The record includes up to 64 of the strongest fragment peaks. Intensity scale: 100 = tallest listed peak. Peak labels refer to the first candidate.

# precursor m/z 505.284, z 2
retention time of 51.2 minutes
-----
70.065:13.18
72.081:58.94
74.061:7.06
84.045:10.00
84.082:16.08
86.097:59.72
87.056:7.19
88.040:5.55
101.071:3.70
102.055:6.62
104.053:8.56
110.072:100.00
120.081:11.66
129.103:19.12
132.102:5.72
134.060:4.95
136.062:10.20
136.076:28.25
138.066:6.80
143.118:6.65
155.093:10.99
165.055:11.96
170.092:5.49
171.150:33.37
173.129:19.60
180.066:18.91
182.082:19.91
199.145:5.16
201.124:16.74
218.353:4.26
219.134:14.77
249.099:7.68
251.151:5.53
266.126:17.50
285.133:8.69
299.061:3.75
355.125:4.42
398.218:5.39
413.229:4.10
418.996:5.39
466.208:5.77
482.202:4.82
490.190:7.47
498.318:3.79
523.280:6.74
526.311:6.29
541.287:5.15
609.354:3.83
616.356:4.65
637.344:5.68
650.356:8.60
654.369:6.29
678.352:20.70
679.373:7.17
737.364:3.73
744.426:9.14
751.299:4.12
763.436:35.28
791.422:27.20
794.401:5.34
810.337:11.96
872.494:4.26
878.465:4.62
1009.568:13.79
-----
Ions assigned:
ion	m/z
y1+	132.102
y2+	219.134
y5+	616.356
y6+	744.426
y7+	872.494
b2+	266.126
b4+	541.287
b5+	678.352
b6+	791.422
b7+	878.465
y2-H2O+	201.124
b2-NH3+	249.099
b4-H2O+	523.280
a5+	650.356
a6+	763.436
internal FHI	398.218
internal KFH	413.229
internal KFHI	526.311
Q-NH3 immonium	84.045
K-NH3 immonium	84.082
L/I immonium	86.097
Q immonium	101.071
H immonium	110.072
F immonium	120.081
Sequence: HQKFHISL
Estimated confidence: firm, 99%
Molecular formula: C47H72N14O11
Theoretical neutral mass: 1008.5505 Da
Matched intensity: 49%
Backbone bonds with an ion: 7 of 7
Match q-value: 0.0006
Protein: Mediator of RNA polymerase II transcription subunit 14 (MED14, O60244)
Protein's organism: Homo sapiens
Order taken from the database: none

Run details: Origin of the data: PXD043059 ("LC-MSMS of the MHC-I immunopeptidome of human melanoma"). The analysed material came from Homo sapiens. Experimental condition: extract: MHC class I immunoprecipitated peptides. Digestion enzyme: none used. Data were collected on orbitrap.